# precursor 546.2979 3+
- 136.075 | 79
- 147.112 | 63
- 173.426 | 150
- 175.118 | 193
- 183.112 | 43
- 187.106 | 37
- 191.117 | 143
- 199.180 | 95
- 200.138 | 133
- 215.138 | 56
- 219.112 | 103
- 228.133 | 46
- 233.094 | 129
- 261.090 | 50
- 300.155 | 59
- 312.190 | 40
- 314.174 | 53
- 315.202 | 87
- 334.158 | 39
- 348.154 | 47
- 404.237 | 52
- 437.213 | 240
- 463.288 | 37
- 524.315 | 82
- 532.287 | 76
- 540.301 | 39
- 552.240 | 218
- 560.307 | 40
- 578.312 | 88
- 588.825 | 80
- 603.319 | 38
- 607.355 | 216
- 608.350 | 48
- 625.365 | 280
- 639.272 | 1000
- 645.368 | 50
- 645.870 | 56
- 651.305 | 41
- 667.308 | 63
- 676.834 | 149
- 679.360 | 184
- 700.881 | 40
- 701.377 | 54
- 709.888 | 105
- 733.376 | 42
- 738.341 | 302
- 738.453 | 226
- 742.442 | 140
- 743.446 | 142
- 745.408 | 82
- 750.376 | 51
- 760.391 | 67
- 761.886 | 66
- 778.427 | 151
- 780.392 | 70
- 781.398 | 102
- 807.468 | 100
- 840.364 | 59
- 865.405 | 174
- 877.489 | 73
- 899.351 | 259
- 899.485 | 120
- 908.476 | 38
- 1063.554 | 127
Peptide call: FAELLGEVVTS(fo)STKK
Confidence in the match: 75%
Alternatives: FAELLGEVVTSS(fo)TKK (confidence 10%); something unlisted (confidence 15%)
Measured neutral mass: 1635.872 Da
Peak assignments, assuming the first: y1 = 147.112 | y4 = 463.288 | y5 = 578.312 | y6 = 679.360 | y7 = 778.427 | y8 = 877.489 | y10 = 1063.554 | y10++ = 532.287 | y11++ = 588.825 | y12++ = 645.368 | y13++ = 709.888 | y14++ = 745.408 | b2 = 219.112 | b3 = 348.154 | b7 = 760.391 | y5-H2O = 560.307 | y13-H2O++ = 700.881 | y13-NH3++ = 701.377 | a2 = 191.117 | internal-LGE = 300.155 | y12++ iso1 = 645.870

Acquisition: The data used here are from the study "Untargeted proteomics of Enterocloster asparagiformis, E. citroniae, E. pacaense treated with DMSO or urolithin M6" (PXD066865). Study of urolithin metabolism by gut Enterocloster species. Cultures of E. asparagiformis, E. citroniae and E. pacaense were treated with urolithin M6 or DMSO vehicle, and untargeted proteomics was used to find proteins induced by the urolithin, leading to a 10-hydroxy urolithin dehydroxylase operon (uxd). Conditions of this sample: material: cell lysate; treatment: vehicle (DMSO); time: 4 h. Protein cleavage by trypsin. Data acquired on Orbitrap Fusion.